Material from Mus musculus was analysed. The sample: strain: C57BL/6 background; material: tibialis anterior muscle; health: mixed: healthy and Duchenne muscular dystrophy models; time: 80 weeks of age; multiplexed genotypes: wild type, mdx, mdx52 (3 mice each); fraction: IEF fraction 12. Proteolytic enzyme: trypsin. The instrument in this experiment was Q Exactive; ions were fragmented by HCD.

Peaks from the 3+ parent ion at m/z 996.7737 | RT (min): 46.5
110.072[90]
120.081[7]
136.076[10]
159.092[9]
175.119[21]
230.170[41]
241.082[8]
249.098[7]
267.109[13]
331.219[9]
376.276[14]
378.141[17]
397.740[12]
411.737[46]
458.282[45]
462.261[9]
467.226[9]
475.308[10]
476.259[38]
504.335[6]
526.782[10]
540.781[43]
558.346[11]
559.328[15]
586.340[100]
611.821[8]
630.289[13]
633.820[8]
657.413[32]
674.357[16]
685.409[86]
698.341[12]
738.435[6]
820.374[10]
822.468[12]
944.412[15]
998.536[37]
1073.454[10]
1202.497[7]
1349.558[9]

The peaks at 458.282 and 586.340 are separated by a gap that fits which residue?
Difference 128.058, in line with glutamine (Q) (residue mass 128.059).

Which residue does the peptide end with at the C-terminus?
Arginine, written R.

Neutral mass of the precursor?
The expression (m/z − 1.00728) × 3 evaluates to 2987.299 Da.

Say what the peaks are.
175.119 -> y1 +R, 467.226 -> y3 +YE, 630.289 -> y4 +Y, 944.412 -> y7 +GQE, 1073.454 -> y8 +E, 1202.497 -> y9 +E, 1349.558 -> y10 +F, 458.282 -> b1 +[TMT6plex]-K[Succinyl], 586.340 -> b2 +Q, 685.409 -> b3 +V, 822.468 -> b4 +H, 411.737 -> b4++, 476.259 -> b5++ +E, 540.781 -> b6++ +E, 633.820 -> b7++ +W, 698.341 -> b8++ +E, 820.374 -> b10++ +ED, 558.346 -> a2, 657.413 -> a3, 249.098 -> internal-HE-H2O, 267.109 -> internal-HE, 110.072 -> H immonium, 120.081 -> F immonium, 136.076 -> Y immonium, 159.092 -> W immonium, 230.170 -> whole tag

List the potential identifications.
[TMT6plex]-K[Succinyl]QVHEEWEEDFEEGQEYYER, probability 90%

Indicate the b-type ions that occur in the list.
b1, b2, b3, b4, b5, b6, b7, b8 and b10.

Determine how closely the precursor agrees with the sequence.
By calculation the m/z is 996.7718, which means an error of +1.9 ppm.

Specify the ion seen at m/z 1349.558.
m/z 1349.558: y10, the last 10 residues (FEEGQEYYER), charge 1+.